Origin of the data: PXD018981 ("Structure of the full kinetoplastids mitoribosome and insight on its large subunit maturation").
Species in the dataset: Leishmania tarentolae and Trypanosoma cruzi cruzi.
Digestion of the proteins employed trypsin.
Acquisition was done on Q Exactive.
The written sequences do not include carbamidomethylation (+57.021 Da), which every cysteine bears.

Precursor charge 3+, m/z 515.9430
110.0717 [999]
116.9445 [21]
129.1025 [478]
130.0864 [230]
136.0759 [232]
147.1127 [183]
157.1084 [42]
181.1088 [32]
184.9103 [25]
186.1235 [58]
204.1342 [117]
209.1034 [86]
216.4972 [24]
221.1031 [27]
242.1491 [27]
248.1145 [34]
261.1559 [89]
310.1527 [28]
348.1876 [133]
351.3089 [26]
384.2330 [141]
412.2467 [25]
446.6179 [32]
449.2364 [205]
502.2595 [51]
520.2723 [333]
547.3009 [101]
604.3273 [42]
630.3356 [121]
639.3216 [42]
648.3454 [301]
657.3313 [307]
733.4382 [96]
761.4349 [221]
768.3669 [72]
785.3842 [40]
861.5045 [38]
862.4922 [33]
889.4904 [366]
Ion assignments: 147.11 (y1), 204.13 (y2), 261.16 (y3), 348.19 (y4), 449.24 (y5), 520.27 (y6), 657.33 (y7), 785.38 (y8), 384.23 (b3), 547.30 (b4), 648.35 (b5), 761.43 (b6), 889.49 (b7), 129.10 (y1-18), 130.09 (y1-17), 186.12 (y2-18), 502.26 (y6-18), 639.32 (y7-18), 768.37 (y8-17), 630.34 (b5-18), 733.44 (a6), 181.11 (int HA-28), 209.10 (int HA), 242.15 (int LQ), 310.15 (int HAT), 110.07 (immonium H), 136.08 (immonium Y)
Suggested sequence: RQVYTLQHATSGGK - very high
Calculated monoisotopic mass: 1544.8059 Da | Backbone bonds with an ion: 11 of 13 | Measured neutral mass: 1544.807 Da